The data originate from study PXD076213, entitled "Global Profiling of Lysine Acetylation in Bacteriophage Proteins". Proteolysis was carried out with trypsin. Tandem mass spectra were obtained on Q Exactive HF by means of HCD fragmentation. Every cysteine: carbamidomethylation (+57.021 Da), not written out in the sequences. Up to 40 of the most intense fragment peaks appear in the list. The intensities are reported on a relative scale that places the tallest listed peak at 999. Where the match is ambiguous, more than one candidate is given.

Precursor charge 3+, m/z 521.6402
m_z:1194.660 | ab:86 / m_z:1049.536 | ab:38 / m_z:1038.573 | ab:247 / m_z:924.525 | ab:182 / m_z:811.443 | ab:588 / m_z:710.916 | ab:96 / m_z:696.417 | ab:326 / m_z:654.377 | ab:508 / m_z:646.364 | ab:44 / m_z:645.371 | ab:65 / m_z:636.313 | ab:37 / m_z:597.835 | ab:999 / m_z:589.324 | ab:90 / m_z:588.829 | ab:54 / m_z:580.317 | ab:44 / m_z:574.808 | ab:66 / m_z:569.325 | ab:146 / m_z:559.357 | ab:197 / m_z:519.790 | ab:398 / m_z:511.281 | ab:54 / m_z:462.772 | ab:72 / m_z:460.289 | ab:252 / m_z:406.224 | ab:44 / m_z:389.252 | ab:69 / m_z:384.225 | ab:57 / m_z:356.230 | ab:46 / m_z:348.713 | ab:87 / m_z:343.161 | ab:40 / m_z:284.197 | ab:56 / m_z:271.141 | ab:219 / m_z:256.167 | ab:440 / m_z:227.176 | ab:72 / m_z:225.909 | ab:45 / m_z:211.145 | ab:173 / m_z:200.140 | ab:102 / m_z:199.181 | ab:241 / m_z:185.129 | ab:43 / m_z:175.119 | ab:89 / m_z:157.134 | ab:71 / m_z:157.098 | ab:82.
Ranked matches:
1. AALLGVNIDHVATLR, near certain
Elemental formula: C69H119N21O20
Theoretical neutral mass: 1561.8940 Da
Matched intensity: 91%
Cleavages seen: 12 of 14
Observed mass: 1561.899 Da
Identified fragments: y1 at 175.119, y3 at 389.252, y4 at 460.289, y5 at 559.357, y6 at 696.417, y6(2+) at 348.713, y7 at 811.443, y7(2+) at 406.224, y8 at 924.525, y8(2+) at 462.772, y9 at 1038.573, y9(2+) at 519.790, y10(2+) at 569.325, y11 at 1194.660, y11(2+) at 597.835, y12(2+) at 654.377, y13(2+) at 710.916, b3 at 256.167, y9-17(2+) at 511.281, y11-18(2+) at 588.829, y11-17(2+) at 589.324, y12-18(2+) at 645.371, int GV at 157.098, int AL-28 at 157.134, int AL at 185.129, int LL-28 at 199.181, int LL at 227.176, int GVN at 271.141, int LLG at 284.197, int NID at 343.161, int LGVN at 384.225